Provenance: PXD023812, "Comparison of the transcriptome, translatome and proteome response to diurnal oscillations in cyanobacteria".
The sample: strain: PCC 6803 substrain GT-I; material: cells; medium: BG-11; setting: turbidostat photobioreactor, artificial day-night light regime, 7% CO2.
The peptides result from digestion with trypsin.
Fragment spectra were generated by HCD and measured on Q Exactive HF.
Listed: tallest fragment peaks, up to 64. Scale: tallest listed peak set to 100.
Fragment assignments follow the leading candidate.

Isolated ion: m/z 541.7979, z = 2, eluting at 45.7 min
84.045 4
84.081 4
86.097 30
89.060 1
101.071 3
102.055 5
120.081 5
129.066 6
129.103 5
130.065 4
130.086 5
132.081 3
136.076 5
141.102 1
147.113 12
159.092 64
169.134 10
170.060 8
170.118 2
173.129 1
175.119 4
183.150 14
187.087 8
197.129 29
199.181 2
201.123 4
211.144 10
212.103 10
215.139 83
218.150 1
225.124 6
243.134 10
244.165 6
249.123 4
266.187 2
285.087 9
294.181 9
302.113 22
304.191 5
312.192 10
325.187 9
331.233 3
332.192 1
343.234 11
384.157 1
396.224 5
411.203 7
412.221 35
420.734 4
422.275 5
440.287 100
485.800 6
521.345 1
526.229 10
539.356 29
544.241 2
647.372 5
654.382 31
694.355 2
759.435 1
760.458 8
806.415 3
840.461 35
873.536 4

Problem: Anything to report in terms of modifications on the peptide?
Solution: No modification to report.

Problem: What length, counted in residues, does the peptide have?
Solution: 9 residues in total.

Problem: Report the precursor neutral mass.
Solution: By the relation M = (m/z − 1.00728) × 2, M is 1081.581 Da.

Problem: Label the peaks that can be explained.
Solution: 440.287 y4; 215.139 a2; 159.092 immonium W; 412.221 y7-NH3++; 840.461 y7; 654.382 y6; 86.097 immonium L/I; 197.129 int. VP; 539.356 y5; 302.113 int. WD; 147.113 y1; 343.234 y3; 243.134 b2; 526.229 b4-H2O; 169.134 int. VP-CO; 294.181 int. VPP; 411.203 b3-H2O; 225.124 b2-H2O; 102.055 a1; 422.275 y4-H2O; 129.103 y1-H2O; 130.086 y1-NH3; 84.045 immonium E-H2O; 420.734 y7++; 84.081 immonium K-NH3; 544.241 b4

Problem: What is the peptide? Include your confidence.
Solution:
1. EIWDVPPVK, 99%
Likely co-fragmented peptide: LPIITTIAGGK (2+, m/z 542.34): 211.144 b2; 332.192 y4; 647.372 y7; 760.458 y8; 873.536 y9